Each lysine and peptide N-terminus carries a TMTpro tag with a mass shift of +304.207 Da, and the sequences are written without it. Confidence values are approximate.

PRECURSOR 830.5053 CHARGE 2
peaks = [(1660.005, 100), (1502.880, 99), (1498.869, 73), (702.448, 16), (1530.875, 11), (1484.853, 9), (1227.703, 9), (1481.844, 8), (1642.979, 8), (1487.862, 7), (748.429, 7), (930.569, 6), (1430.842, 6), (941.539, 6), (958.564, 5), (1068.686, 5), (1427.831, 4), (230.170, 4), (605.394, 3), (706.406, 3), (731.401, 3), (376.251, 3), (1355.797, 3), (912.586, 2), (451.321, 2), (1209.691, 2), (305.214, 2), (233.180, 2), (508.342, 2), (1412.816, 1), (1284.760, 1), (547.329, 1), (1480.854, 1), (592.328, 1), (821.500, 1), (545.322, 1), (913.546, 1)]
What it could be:
- ASERPLPPGK (confidence 90%)
Mods: only the fixed ones
Molecular formula: C62[13C]14H128N16[15N]4O20
Calculated mass: 1658.9965 Da
Precursor mass error: -0.3 ppm
Bond coverage: 7 of 9
Protein match: Titin (TTN, Q8WZ42)
Residues: 22972-22981
Residues whose order the peaks leave open: S2-E3, P5-L6
Fragment annotation: [(305.21, "tag ion"), (376.25, "b1"), (451.32, "y1"), (508.34, "y2"), (592.33, "b3"), (605.39, "y3"), (702.45, "y4"), (731.40, "b4-NH3"), (748.43, "b4"), (821.50, "prec-H2O 2+"), (912.59, "y6"), (930.57, "a6"), (941.54, "b6-NH3"), (958.56, "b6"), (1068.69, "y7"), (1209.69, "b9"), (1284.76, "y9"), (1660.01, "prec")]

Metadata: The material is from Homo sapiens. The protein sample was treated with trypsin for digestion. For these measurements the instrument was Q Exactive HF-X. Fragment peaks have been charge-reduced to 1+ wherever their charge could be determined.